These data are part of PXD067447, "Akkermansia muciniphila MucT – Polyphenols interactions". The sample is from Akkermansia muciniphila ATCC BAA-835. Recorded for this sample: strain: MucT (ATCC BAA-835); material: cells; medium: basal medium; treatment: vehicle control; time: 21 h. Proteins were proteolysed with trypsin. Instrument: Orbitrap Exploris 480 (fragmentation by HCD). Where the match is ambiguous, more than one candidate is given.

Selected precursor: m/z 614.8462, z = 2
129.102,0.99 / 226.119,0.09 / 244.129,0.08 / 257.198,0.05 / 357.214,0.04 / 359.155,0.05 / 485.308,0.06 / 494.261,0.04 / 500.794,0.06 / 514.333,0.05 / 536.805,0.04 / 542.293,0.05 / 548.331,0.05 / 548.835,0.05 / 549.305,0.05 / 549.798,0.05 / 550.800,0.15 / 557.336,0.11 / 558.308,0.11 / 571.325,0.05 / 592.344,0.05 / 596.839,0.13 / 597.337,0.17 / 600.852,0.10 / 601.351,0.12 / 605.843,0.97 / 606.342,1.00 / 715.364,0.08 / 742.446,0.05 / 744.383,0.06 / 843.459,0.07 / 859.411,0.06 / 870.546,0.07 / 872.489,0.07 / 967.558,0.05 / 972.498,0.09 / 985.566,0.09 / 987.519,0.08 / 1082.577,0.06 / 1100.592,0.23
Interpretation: KIKSRGSGHMK
Estimated confidence: high
Modifications: none; Calculated monoisotopic mass: 1227.6870 Da; Cleavages seen: 4 of 10; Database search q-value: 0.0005; Protein match: Uncharacterized protein (Amuc_0150, B2ULV0); Protein's organism: Akkermansia muciniphila; Precursor neutral mass: 1227.678 Da; Order taken from the database: S4-M10
Identified fragments: prec-NH3²⁺ at 606.342 | y1-H2O at 129.102 | prec-H2O²⁺ at 605.843 | y10 at 1100.592 | y10²⁺ at 550.800 | y9 at 987.519 | y8 at 859.411 | b10 at 1082.577 | y10-NH3²⁺ at 542.293 | y9²⁺ at 494.261